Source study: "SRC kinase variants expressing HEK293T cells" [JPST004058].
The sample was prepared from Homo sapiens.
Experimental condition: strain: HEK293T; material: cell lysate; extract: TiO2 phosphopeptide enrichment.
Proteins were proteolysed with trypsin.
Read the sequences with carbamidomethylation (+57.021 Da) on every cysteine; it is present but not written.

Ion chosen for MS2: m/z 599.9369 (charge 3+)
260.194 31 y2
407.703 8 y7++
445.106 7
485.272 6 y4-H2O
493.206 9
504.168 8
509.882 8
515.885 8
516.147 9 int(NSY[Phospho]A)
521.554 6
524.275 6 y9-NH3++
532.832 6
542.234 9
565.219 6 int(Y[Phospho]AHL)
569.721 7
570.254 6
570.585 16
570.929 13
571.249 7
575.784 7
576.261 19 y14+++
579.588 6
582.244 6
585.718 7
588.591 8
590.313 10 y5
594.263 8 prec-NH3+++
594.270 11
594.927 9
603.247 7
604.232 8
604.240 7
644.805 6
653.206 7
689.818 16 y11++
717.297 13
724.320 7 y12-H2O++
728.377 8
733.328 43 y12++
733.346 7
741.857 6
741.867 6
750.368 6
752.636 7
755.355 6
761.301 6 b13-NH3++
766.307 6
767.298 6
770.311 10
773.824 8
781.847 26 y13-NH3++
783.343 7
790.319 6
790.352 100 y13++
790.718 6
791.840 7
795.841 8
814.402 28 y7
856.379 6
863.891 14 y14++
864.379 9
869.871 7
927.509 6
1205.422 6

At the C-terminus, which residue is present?
Lysine (K)

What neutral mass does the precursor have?
Computed: 1796.789 Da. Method: (m/z − 1.00728) × 3.

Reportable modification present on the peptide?
Yes, phosphorylation on Y5.

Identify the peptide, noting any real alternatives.
AFNSY[Phospho]AHLSHSQDIK, very high, 99%